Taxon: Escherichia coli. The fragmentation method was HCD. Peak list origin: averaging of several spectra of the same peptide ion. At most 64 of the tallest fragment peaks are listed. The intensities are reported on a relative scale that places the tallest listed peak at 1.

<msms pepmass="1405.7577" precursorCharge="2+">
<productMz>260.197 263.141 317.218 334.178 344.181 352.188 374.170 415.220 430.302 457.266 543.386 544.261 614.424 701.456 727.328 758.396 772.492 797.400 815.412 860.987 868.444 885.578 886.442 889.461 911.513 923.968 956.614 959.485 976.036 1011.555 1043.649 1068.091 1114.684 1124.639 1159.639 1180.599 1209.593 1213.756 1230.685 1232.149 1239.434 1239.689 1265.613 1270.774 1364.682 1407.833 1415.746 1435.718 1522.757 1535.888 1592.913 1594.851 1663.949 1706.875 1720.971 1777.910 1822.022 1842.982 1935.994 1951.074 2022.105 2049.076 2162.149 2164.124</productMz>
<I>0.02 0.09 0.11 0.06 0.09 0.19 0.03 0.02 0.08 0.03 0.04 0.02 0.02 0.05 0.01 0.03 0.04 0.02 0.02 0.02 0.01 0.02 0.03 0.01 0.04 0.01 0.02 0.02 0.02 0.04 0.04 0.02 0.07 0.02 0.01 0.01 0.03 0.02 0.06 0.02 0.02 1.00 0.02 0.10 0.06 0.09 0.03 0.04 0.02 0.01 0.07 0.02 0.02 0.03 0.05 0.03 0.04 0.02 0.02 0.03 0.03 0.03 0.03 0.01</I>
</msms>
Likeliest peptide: M(+15.99)GKTEIIAETGAGQHGVASALASALLGLK
Conf.: very high, 99%
PTMs: oxidation on M1
Chemical formula: C121H208N34O40S
Monoisotopic mass: 2809.5008 Da
Intensity explained: 70%
From protein: Tryptophan synthase beta chain (trpB, P0A879)
Species: Escherichia coli
Ions assigned:
- y2, 260.197
- y3, 317.218
- internal TEI, 344.181
- internal IAET, 415.220
- y4, 430.302
- internal TEII, 457.266
- y5, 543.386
- y6, 614.424
- y7, 701.456
- y8, 772.492
- y19^2, 860.987
- y9, 885.578
- y20^2, 911.513
- y10, 956.614
- y21^2, 976.036
- y22^2, 1011.555
- y11, 1043.649
- y23^2, 1068.091
- y12, 1114.684
- y24^2, 1124.639
- y13, 1213.756
- y26-H2O^2, 1230.685
- y26^2, 1239.689
- y14, 1270.774
- y15, 1407.833
- y16, 1535.888
- y17, 1592.913
- y18, 1663.949
- y19, 1720.971
- y20, 1822.022
- y21, 1951.074
- y22, 2022.105